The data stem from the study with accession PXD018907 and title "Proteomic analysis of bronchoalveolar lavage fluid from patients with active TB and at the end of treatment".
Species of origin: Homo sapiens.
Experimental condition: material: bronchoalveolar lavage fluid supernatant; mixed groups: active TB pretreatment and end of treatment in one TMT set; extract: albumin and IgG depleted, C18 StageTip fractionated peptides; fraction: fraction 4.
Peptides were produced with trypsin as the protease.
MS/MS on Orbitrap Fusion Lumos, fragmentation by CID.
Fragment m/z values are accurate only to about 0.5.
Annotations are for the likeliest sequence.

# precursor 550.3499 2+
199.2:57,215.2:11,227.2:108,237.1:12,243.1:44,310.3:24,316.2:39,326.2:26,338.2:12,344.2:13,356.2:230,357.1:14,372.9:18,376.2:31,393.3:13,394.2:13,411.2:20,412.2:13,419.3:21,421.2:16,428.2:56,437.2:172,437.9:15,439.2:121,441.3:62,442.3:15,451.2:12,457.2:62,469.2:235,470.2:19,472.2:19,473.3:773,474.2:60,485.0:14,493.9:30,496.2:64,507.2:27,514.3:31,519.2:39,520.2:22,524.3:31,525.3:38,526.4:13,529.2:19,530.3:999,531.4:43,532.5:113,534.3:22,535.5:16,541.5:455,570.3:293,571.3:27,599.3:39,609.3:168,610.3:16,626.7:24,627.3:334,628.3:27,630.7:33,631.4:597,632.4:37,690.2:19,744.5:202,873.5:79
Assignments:
376.2: y1 +K[TMT6plex]
473.3: y2 +P
530.3: y3 +G
631.4: y4 +T
316.2: y4^2
744.5: y5 +L
873.5: y6 +E
437.2: y6^2
493.9: y7^2 +L
227.2: b2 +LL
356.2: b3 +E
469.2: b4 +L
570.3: b5 +T
627.3: b6 +G
609.3: b6-H2O
199.2: a2
441.3: a4
599.3: a6
541.5: precursor-H2O^2
357.1: b3+i
470.2: b4+i
474.2: y2+i
531.4: y3+i
571.3: b5+i
610.3: b6-H2O+i
628.3: b6+i
632.4: y4+i
Potential peptides:
* LLELTGPK[TMT6plex] [99%]
Mods: a TMT 6/10/11-plex tag on K8 | Monoisotopic mass: 1098.6852 Da | Error: +0.1 ppm | Intensity explained: 83% | Bond coverage: 7 of 7 | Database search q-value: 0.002 | Protein match: Alpha-1B-glycoprotein (A1BG, P04217) | Neutral mass: 1098.685 Da | Residues the ladder does not order: none